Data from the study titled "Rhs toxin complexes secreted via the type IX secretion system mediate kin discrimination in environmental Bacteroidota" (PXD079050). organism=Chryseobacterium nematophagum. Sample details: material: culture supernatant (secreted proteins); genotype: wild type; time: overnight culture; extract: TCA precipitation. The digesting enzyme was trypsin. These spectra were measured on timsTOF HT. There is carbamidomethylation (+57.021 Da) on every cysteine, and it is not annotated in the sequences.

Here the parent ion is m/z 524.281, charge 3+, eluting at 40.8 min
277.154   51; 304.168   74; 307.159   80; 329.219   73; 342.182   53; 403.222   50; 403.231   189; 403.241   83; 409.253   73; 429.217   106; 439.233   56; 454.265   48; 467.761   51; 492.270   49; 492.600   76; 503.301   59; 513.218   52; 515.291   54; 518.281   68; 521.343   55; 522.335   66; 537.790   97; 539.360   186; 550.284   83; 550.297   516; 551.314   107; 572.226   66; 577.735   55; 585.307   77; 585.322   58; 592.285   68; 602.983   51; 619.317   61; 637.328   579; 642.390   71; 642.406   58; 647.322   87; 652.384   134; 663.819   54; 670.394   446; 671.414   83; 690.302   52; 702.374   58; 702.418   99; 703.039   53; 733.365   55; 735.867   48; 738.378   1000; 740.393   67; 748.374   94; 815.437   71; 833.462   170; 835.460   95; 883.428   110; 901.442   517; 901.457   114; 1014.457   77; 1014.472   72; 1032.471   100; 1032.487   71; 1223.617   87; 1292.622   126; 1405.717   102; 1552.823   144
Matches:
* LKSPIMYTSFVER (prob. 0.99)
Calculated mass: 1569.8225 Da; Cleavages seen: 7 of 12; Protein match: Alkyl hydroperoxide reductase (D1632_09665, A0A3M7LCQ6); Organism: Chryseobacterium nematophagum; Order not fixed by the main ion series: L1-S3, P4-I5, V11-R13
Ions assigned: 738.378 y6 | 637.328 y5 | 901.442 y7 | 550.297 y4 | 670.394 b6 | 403.231 y3 | 539.360 b5 | 833.462 b7 | 652.384 b6-18 | 883.428 y7-18 | 429.217 int SPIM | 329.219 b3 | 1014.472 y8-18 | 815.437 b7-18 | 1032.487 y8 | 518.281 p-18(3+) | 522.335 b5-17 | 619.317 y5-18 | 642.406 a6 | 521.343 b5-18 | 342.182 int PIM | 467.761 b8(2+)